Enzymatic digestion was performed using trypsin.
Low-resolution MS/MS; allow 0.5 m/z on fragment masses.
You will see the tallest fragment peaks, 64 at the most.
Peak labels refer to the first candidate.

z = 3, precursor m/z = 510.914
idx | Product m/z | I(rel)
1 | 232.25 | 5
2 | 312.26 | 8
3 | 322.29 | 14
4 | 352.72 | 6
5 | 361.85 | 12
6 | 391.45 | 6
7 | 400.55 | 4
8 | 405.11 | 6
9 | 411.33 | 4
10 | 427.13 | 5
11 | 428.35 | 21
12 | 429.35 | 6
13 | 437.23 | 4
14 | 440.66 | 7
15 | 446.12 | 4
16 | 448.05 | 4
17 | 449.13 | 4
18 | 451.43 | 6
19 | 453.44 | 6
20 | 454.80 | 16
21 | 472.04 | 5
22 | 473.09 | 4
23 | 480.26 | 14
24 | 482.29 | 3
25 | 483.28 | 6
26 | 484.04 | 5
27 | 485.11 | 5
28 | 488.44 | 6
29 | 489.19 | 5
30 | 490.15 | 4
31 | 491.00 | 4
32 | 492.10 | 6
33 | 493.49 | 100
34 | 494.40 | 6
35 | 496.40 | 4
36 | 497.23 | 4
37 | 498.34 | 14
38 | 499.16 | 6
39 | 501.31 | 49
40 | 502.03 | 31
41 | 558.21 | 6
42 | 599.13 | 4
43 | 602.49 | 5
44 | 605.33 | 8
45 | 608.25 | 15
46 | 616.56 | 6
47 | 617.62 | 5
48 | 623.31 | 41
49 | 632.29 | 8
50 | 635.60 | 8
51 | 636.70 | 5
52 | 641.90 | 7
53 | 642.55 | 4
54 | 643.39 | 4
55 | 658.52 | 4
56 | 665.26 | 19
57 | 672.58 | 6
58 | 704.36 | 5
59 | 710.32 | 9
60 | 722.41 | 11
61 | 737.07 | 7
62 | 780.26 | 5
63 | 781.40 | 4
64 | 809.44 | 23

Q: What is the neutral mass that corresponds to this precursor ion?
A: First m/z − 1.00728, then × 3: 1529.720 Da.

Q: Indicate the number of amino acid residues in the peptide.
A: 13 residues long.

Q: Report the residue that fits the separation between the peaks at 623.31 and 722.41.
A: The peaks are 99.10 apart, matching valine (V) with residue mass 99.07.

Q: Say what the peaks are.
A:
322.29  y2 +FR
623.31  y5 +DGE
722.41  y6 +V
361.85  y6^2
710.32  b6
809.44  b7 +V
454.80  b8^2 +V

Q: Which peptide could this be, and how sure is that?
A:
1. KMAYSEVVDGEFR, 99%

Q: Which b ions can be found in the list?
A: b6, b7 and b8.

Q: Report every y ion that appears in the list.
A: y2, y5 and y6.

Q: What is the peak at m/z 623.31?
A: The ion y5 accounts for m/z 623.31: the last 5 residues (DGEFR), charge 1+.